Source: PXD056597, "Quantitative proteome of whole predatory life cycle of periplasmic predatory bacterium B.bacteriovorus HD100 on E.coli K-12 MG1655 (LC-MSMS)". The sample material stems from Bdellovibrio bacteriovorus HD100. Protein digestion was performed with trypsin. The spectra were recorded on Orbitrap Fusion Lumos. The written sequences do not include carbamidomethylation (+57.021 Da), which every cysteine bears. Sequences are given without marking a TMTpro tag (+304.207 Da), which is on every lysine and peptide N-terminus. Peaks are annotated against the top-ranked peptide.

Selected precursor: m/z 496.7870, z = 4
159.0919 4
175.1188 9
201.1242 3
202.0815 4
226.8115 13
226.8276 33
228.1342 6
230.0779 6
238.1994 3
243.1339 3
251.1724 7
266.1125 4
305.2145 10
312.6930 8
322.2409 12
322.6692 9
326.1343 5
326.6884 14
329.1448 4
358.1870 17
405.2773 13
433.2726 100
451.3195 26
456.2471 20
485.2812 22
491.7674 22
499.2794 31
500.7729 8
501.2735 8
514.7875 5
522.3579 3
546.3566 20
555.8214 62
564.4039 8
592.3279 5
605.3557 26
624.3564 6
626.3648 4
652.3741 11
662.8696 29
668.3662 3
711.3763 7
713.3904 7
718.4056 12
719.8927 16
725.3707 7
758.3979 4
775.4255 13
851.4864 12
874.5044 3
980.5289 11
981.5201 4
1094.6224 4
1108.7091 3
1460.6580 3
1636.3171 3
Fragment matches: b1 433.2726, y9++ 555.8214, y8++ 499.2794, y11++ 662.8696, y10++ 605.3557, y4 485.2812, VIEN internal 456.2471, b2 546.3566, y12++ 719.8927, b4 775.4255, a1 405.2773, y7-NH3 851.4864, y8-NH3 980.5289, tag ion 305.2145, y1 175.1188, y12-NH3++ 711.3763, ND internal 230.0779, IN internal 228.1342, y5-NH3 624.3564, b4-NH3 758.3979, ND-CO internal 202.0815, NDV internal 329.1448, IE internal 243.1339
Interpretation: QINDVIENIRPNVR (0.99)
PTMs: only the fixed ones; Precursor mass error: +0.1 ppm; Bonds covered: 8 of 13; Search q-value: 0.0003; Protein: Prepilin-type N-terminal cleavage/methylation domain-containing protein (Bd2725, Q6MJP5); Organism: Bdellovibrio bacteriovorus; Measured neutral mass: 1983.119 Da; Stretches of unproven order: E7-R10, P11-V13